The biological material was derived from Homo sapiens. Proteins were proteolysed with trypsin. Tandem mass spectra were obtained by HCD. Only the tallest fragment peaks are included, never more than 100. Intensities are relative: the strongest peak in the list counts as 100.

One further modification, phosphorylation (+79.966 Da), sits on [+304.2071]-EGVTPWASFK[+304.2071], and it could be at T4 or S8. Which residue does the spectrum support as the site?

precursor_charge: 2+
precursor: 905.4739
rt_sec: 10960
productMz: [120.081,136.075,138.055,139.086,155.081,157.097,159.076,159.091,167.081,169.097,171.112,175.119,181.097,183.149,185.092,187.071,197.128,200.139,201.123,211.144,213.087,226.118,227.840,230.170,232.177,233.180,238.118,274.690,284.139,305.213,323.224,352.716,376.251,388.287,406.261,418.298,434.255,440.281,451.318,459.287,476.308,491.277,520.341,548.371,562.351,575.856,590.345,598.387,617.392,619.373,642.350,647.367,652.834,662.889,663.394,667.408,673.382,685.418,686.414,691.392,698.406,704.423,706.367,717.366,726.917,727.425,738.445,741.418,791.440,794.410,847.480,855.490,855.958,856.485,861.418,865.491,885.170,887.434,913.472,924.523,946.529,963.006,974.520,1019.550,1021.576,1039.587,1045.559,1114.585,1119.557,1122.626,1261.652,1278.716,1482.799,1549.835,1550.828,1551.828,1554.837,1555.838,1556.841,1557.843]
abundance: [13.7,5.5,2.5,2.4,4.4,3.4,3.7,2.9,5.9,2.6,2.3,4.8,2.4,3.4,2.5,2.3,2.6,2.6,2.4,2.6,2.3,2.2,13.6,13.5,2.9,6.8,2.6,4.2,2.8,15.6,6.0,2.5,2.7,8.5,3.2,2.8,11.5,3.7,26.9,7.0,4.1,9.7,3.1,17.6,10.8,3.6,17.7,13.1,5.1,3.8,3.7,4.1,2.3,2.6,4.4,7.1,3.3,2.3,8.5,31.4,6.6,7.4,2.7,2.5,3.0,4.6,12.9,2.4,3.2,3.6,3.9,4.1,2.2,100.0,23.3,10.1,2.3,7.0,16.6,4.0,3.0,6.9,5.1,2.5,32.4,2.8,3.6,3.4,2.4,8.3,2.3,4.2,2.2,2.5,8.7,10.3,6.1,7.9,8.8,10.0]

Looking at b4 at 691.392, b6 at 974.520 and b7 at 1045.559, the match is with S8, not with T4. S8 carries the modification: [+304.2071]-EGVTPWAS[+79.9663]FK[+304.2071].

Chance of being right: 99%
Ions assigned: 856.485: parent-H3PO4^2, 1021.576: y6-H3PO4, 691.392: b4, 451.318: y1, 590.345: b3, 305.213: cleaved tag, 120.081: immonium F, 598.387: y2, 738.445: y4-H3PO4, 434.255: b1, 562.351: a3, 491.277: b2, 1122.626: y7-H3PO4, 667.408: y3-H3PO4, 974.520: b6, 663.394: a4, 1278.716: y9-H3PO4, 924.523: y5-H3PO4, 1045.559: b7, 157.097: internal GV, 1114.585: b8-H3PO4, 673.382: b4-H2O, 406.261: a1, 946.529: a6, 159.091: immonium W, 284.139: internal PW, 201.123: internal VT, 1119.557: y6, 1261.652: b9-H3PO4